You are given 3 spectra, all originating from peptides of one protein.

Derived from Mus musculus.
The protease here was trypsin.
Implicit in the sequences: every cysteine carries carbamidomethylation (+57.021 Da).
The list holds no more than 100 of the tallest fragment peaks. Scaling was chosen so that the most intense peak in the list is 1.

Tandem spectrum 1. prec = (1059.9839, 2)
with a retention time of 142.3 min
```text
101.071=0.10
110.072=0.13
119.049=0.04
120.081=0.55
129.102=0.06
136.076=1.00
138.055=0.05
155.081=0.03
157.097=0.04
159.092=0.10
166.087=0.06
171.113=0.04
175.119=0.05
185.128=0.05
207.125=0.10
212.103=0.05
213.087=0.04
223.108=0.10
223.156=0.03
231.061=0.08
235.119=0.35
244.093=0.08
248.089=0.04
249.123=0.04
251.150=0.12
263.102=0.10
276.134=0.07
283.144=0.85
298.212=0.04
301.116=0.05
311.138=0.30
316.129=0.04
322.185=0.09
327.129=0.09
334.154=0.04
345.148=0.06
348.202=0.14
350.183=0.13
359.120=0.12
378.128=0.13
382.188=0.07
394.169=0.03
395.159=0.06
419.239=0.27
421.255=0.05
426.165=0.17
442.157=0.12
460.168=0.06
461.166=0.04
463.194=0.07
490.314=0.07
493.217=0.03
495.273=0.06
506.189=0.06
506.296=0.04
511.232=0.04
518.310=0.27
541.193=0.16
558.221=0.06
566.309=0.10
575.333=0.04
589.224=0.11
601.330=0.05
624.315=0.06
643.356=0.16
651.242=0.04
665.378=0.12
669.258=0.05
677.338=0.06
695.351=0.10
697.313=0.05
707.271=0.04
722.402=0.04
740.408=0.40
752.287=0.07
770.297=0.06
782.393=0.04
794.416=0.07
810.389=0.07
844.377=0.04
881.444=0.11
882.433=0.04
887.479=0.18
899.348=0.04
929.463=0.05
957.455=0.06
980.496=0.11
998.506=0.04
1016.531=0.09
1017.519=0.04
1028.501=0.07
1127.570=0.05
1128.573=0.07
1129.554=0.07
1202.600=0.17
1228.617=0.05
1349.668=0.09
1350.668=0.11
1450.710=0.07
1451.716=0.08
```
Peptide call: YFDDQTFWEFPHLAVGF
Assignment confidence: 99%
Peak identities:
* 101.071 = Imm-Q
* 110.072 = Imm-H
* 120.081 = Imm-F
* 129.102 = int VG-CO
* 136.076 = Imm-Y
* 157.097 = int VG
* 159.092 = Imm-W
* 166.087 = y1
* 171.113 = int AV
* 185.128 = int LA
* 207.125 = int PH-CO
* 223.108 = y2
* 223.156 = int HL-CO
* 231.061 = int DD
* 235.119 = int PH
* 244.093 = int DQ
* 249.123 = int TF
* 251.150 = int HL
* 263.102 = int FD
* 283.144 = a2
* 311.138 = b2
* 316.129 = int WE
* 322.185 = int HLA
* 334.154 = int FW
* 348.202 = int PHL
* 359.120 = int DDQ
* 378.128 = int FDD
* 382.188 = int FPH
* 419.239 = int PHLA
* 421.255 = int HLAV
* 426.165 = b3
* 460.168 = int DDQT
* 495.273 = int FPHL
* 506.189 = int FDDQ
* 506.296 = y5
* 511.232 = int EFPH
* 518.310 = int PHLAV
* 541.193 = b4
* 575.333 = int PHLAVG
* 643.356 = y6
* 651.242 = b5-H2O
* 669.258 = b5
* 740.408 = y7
* 752.287 = b6-H2O
* 770.297 = b6
* 887.479 = y8
* 899.348 = b7-H2O
* 998.506 = y9-H2O
* 1016.531 = y9
* 1202.600 = y10
* 1349.668 = y11
* 1350.668 = y11 M+1
* 1450.710 = y12
* 1451.716 = y12 M+1

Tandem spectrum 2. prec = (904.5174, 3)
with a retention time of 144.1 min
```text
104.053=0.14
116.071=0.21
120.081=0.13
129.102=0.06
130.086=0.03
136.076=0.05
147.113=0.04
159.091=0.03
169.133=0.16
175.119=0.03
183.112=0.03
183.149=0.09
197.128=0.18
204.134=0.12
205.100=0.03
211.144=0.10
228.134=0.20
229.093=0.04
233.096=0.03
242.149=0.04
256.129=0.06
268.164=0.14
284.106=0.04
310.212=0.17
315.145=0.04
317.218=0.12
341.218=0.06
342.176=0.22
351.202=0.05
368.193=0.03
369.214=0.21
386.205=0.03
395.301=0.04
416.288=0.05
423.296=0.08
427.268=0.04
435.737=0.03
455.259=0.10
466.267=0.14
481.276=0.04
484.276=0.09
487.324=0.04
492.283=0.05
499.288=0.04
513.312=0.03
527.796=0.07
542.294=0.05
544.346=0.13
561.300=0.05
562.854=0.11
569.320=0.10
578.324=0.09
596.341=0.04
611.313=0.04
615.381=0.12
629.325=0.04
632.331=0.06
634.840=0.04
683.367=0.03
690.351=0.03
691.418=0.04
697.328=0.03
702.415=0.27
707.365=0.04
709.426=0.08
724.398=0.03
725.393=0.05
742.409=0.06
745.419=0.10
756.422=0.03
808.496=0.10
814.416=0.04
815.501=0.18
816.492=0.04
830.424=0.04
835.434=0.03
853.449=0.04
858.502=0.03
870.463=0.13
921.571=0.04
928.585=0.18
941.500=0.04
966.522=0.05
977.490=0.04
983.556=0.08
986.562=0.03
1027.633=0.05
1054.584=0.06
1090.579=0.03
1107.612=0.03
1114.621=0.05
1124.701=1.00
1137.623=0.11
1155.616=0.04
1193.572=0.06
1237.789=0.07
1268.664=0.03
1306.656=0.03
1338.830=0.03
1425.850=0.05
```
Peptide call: INNLSSIQIATMSTLPVLISAGAVLGK
Assignment confidence: 99%
Peak identities:
* 104.053 = Imm-M
* 129.102 = y1-H2O
* 130.086 = y1-NH3
* 147.113 = y1
* 169.133 = int PV-CO
* 183.149 = int LP-CO
* 197.128 = int PV
* 204.134 = y2
* 205.100 = int TM-CO
* 211.144 = int LP
* 228.134 = b2
* 229.093 = int NN
* 233.096 = int TM
* 242.149 = int IQ
* 310.212 = int LPV
* 317.218 = y3
* 341.218 = int GAVL
* 342.176 = b3
* 416.288 = y4
* 423.296 = int LPVL
* 427.268 = a4
* 455.259 = b4
* 487.324 = y5
* 542.294 = b5
* 544.346 = y6
* 562.854 = y12²⁺
* 611.313 = b6-H2O
* 615.381 = y7
* 629.325 = b6
* 702.415 = y8
* 724.398 = b7-H2O
* 725.393 = b7-NH3
* 742.409 = b7
* 815.501 = y9
* 853.449 = b8-NH3
* 870.463 = b8
* 928.585 = y10
* 966.522 = b9-NH3
* 983.556 = b9
* 1027.633 = y11
* 1054.584 = b10
* 1124.701 = y12
* 1137.623 = b11-H2O
* 1155.616 = b11
* 1237.789 = y13
* 1268.664 = b12-H2O
* 1338.830 = y14
* 1425.850 = y15
Looks chimeric with: VMALGMQVLILNCGVQQILAGEVTR (3+), giving y1 175.119, y5 561.300, y6 632.331, y7 745.419, b8 830.424, y8 858.502, y9 986.562, y10 1114.621

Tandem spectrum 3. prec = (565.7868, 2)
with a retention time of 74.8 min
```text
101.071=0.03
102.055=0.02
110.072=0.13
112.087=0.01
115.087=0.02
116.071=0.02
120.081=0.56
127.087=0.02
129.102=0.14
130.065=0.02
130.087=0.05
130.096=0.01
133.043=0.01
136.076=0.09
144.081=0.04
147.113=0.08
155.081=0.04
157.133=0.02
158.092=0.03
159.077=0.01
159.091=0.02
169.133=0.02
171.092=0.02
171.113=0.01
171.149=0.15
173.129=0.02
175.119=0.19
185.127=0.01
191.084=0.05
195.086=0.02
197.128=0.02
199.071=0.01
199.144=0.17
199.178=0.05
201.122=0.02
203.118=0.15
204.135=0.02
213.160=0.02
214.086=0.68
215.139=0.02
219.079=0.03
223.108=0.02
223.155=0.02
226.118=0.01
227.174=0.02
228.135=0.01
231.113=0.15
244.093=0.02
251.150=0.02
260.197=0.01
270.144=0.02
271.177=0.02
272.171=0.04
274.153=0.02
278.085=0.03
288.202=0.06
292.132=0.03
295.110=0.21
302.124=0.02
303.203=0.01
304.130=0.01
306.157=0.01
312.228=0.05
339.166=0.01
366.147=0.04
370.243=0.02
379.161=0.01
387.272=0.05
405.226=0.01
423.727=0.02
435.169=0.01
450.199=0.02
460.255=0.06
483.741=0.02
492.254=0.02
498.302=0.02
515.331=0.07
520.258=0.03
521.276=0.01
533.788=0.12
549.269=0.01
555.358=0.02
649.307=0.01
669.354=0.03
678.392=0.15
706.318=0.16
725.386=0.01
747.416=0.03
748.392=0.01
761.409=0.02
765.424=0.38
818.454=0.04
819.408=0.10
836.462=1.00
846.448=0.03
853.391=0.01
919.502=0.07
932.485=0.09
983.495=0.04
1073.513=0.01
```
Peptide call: FM(ox)ASYQVLR
Assignment confidence: 99%
Peak identities:
* 101.071 = Imm-Q
* 112.087 = Imm-R-NH3
* 120.081 = Imm-F
* 136.076 = Imm-Y
* 158.092 = y1-NH3
* 159.077 = int AS
* 175.119 = y1
* 191.084 = int M(ox)A-CO
* 213.160 = int VL
* 219.079 = int M(ox)A
* 228.135 = int QV
* 231.113 = b2-CH4SO
* 271.177 = y2-NH3
* 288.202 = y2
* 295.110 = b2
* 366.147 = b3
* 370.243 = y3-NH3
* 379.161 = int SYQ
* 387.272 = y3
* 435.169 = b4-H2O
* 450.199 = int ASYQ
* 460.255 = y8-CH4SO²⁺
* 483.741 = y8-NH3²⁺
* 492.254 = y8²⁺
* 498.302 = y4-NH3
* 515.331 = y4
* 533.788 = p-CH4SO²⁺
* 678.392 = y5
* 747.416 = y6-H2O
* 748.392 = y6-NH3
* 765.424 = y6
* 818.454 = y7-H2O
* 836.462 = y7
* 919.502 = y8-CH4SO
* 983.495 = y8
Looks chimeric with: VVLLGEGCVGK (2+), giving y1 147.113, b2 199.144, y2 204.135, y3 303.203, b3 312.228, y5 520.258, y7 706.318, y9 932.485

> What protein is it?
Blood group Rh(D) polypeptide (Rhd, Q8CF94).

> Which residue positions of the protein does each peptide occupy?
FMASYQVLR (43-51), INNLSSIQIATMSTLPVLISAGAVLGK (106-132), YFDDQTFWEFPHLAVGF (402-418).

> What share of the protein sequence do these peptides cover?
Coverage = 53/418 residues = 13%.